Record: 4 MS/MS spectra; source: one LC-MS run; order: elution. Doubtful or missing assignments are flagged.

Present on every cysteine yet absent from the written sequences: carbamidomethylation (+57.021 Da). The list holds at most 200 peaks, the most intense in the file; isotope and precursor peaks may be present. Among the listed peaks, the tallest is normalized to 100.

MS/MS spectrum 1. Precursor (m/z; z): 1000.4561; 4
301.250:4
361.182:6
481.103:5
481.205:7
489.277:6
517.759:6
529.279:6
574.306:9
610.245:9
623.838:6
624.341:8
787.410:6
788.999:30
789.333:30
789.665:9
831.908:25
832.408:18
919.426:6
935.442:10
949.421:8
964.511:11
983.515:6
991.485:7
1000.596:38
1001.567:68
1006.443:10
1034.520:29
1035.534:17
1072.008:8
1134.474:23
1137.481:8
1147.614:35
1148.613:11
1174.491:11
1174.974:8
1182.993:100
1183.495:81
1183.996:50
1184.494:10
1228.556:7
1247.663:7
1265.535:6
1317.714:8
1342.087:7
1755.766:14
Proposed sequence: LETYKNADVLVAESTPPGNDEPYTEQMGNCGEKGER
Estimated confidence: 0.90
From protein: Calcium-activated chloride channel regulator 1 (CLCA1, A8K7I4)
Peak identities: 361.182 is y3, 481.205 is internal PPGND, 489.277 is y4, 517.759 is b9^2, 574.306 is b10^2, 610.245 is internal PPGNDE, 623.838 is b11^2, 624.341 is b11^2 iso1, 788.999 is y21^3, 789.333 is y21^3 iso1, 789.665 is y21^3 iso2, 935.442 is b8, 949.421 is y8, 991.485 is b19-H2O^2, 1006.443 is y9, 1034.520 is b9, 1134.474 is y20^2, 1137.481 is y10, 1147.614 is b10, 1148.613 is b10 iso1, 1174.491 is y21-NH3^2, 1182.993 is y21^2, 1183.495 is y21^2 iso1, 1183.996 is y21^2 iso2, 1184.494 is y21^2 iso3, 1265.535 is y11, 1317.714 is b12, 1755.766 is y15

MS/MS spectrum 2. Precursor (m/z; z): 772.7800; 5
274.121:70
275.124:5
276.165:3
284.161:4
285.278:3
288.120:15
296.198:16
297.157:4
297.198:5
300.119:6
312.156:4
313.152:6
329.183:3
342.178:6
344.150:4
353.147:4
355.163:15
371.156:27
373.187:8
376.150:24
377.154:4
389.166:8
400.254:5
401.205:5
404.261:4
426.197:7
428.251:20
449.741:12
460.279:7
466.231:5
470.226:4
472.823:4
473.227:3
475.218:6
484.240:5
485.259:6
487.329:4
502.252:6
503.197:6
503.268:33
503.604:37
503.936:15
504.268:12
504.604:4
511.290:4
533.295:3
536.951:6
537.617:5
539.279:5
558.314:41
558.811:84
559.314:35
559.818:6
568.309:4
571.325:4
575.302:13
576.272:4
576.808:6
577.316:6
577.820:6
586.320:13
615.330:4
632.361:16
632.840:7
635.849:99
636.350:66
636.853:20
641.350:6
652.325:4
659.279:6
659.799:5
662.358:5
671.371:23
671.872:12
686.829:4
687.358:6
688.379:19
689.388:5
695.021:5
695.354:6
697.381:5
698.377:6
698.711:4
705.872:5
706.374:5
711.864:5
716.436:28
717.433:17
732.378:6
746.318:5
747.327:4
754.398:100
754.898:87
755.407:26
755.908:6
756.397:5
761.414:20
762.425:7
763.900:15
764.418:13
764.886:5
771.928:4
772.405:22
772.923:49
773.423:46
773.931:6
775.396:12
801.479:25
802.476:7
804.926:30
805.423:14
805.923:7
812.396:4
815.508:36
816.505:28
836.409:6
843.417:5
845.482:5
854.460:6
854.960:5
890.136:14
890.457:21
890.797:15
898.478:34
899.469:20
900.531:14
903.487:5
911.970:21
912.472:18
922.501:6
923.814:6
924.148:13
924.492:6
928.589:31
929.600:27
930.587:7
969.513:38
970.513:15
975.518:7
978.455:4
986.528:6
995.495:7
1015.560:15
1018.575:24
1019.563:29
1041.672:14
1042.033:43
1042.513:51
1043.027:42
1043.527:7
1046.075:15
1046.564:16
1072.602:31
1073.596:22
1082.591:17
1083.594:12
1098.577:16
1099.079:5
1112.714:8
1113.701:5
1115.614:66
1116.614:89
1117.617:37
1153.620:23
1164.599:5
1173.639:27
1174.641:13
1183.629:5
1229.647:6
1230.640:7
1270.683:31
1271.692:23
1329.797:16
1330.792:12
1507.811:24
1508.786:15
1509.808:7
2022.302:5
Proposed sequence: SWVNQMESQTGEASKLPYDVTPEQALAHEEVKTR picked at isotope +1
Estimated confidence: 0.80
Could also be: SWVN(+0.98)QMESQTGEASKLPYDVTPEQALAHEEVKTR [0.05]
From protein: Ras GTPase-activating-like protein IQGAP1 (IQGAP1, P46940)
Peak identities (first sequence): 274.121 is b2, 275.124 is b2 iso1, 276.165 is y2, 288.120 is internal TGE, 342.178 is internal VNQ, 355.163 is internal PEQ, 373.187 is b3, 376.150 is internal PYD, 377.154 is internal PYD iso1, 400.254 is internal ASKL, 404.261 is y3, 426.197 is internal PEQA, 449.741 is y7^2, 475.218 is internal PYDV, 485.259 is y8^2, 503.268 is y13^3, 503.604 is y13^3 iso1, 503.936 is y13^3 iso2, 504.268 is y13^3 iso3, 533.295 is y9-NH3^2, 536.951 is y14^3, 539.279 is internal PEQAL, 568.309 is y10-H2O^2, 576.272 is internal PYDVT, 577.316 is y10^2, 577.820 is y10^2 iso1, 632.361 is y5, 632.840 is y11-NH3^2, 641.350 is y11^2, 695.021 is y18^3, 695.354 is y18^3 iso1, 705.872 is y12^2, 706.374 is y12^2 iso1, 746.318 is b6, 747.327 is b6 iso1, 754.398 is y13^2, 754.898 is y13^2 iso1, 755.407 is y13^2 iso2, 755.908 is y13^2 iso3, 761.414 is y6, 804.926 is y14^2, 805.423 is y14^2 iso1, 805.923 is y14^2 iso2, 854.460 is y15^2, 854.960 is y15^2 iso1, 890.136 is y24^3, 898.478 is y7, 911.970 is y16^2, 912.472 is y16^2 iso1, 923.814 is y25^3, 924.148 is y25^3 iso1, 969.513 is y8, 970.513 is y8 iso1, 995.495 is y27^3, 1042.033 is y18^2, 1082.591 is y9, 1083.594 is y9 iso1, 1098.577 is y19^2, 1099.079 is y19^2 iso1, 1153.620 is y10, 1507.811 is y13

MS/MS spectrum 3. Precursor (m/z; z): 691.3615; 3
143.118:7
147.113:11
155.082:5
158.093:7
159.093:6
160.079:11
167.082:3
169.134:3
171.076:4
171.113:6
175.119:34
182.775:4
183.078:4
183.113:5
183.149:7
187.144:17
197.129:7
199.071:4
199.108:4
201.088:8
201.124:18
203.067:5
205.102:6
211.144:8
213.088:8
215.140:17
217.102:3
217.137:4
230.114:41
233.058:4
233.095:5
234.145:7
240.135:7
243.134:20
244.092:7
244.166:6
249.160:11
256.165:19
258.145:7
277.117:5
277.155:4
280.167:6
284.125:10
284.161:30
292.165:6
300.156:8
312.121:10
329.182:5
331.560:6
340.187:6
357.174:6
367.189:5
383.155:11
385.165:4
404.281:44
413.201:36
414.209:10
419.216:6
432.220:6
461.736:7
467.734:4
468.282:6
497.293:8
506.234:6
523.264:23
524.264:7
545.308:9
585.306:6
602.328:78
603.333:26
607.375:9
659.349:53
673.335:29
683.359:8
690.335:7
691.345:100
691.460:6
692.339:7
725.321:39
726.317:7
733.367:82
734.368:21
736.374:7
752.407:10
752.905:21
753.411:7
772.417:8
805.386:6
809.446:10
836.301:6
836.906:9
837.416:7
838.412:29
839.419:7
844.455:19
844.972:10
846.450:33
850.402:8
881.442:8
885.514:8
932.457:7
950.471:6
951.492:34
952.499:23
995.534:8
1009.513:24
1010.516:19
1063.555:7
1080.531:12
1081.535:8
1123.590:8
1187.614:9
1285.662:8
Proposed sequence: MTSPLEKYIYIMGIQER
Estimated confidence: 0.99
From protein: NAD-dependent malic enzyme, mitochondrial (ME2, P23368)
Peak identities: 158.093 is y1-NH3, 175.119 is y1, 205.102 is a2, 233.095 is b2, 340.187 is internal PLE, 367.189 is y6^2, 414.209 is y3-H2O, 432.220 is y3, 468.282 is internal PLEK, 545.308 is y4, 585.306 is y5-NH3, 602.328 is y5, 603.333 is y5 iso1, 733.367 is y6, 734.368 is y6 iso1, 846.450 is y7, 932.457 is b8-H2O, 950.471 is b8, 1009.513 is y8, 1010.516 is y8 iso1, 1063.555 is b9, 1285.662 is y10

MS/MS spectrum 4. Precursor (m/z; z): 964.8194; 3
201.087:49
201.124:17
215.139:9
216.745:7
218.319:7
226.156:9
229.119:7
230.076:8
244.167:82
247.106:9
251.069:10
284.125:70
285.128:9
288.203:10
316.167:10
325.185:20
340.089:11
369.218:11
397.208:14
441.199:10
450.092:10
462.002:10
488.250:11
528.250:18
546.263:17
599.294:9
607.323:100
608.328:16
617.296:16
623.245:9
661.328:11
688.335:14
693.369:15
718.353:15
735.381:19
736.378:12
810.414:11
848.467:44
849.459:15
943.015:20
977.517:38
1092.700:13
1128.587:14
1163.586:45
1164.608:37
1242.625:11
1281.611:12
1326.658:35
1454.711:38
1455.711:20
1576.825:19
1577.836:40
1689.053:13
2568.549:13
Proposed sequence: KASYSGVSLFSNPVQYWEIQPSTFR picked at isotope +1
Estimated confidence: 0.75
Could also be: KASYSGVSLFSN(+0.98)PVQYWEIQPSTFR [0.10]
The 1 Da shift has two readings: isotope or deamidation.
From protein: Decorin (DCN, P07585)
Peak identities (first sequence): 488.250 is internal PVQY, 607.323 is y5, 608.328 is y5 iso1, 661.328 is b13-NH3^2, 693.369 is b7, 718.353 is y6-NH3, 735.381 is y6, 736.378 is y6 iso1, 848.467 is y7, 977.517 is y8, 1163.586 is y9, 1326.658 is y10, 1454.711 is y11, 1455.711 is y11 iso1

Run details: Sample from Homo sapiens. Conditions of this sample: material: colon mucosa biopsy; clinical group: rheumatoid arthritis, gastrointestinal healthy; method: label-free LC-MS/MS, Q Exactive Plus, positive DDA. Proteins were digested with trypsin. Note that fragmentation was by HCD.